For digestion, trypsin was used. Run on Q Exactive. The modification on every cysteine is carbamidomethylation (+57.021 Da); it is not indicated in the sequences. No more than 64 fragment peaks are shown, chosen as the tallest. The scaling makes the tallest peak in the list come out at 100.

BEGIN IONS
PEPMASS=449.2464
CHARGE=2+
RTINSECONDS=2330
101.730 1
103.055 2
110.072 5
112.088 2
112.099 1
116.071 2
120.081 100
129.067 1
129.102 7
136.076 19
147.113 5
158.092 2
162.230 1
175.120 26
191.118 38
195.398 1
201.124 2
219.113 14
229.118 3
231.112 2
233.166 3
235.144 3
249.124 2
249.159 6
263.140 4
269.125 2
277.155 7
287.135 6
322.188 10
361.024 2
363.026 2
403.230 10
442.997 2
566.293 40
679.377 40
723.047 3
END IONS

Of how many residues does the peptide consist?
Residue count: 7.

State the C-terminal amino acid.
R, that is, arginine.

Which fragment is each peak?
y(1) +R at 175.120 | y(3) +VE at 403.230 | y(4) +Y at 566.293 | y(5) +L at 679.377 | b(2) +AF at 219.113 | y(1)-NH3 at 158.092 | y(2)-NH3 at 287.135 | a(2) at 191.118 | internal VE-CO at 201.124 | internal VE at 229.118 | internal YV-CO at 235.144 | internal LY-CO at 249.159 | internal YV at 263.140 | internal LY at 277.155 | immonium R-NH3 at 112.088 | immonium F at 120.081 | immonium Y at 136.076

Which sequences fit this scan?
AFLYVER (confidence 90%)

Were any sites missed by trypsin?
Count: 0.

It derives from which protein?
GTPase Era (era, S6A4D9, Treponema pedis), residues 230 to 236.

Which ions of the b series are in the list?
b2.

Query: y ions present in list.
y1, y3, y4 and y5.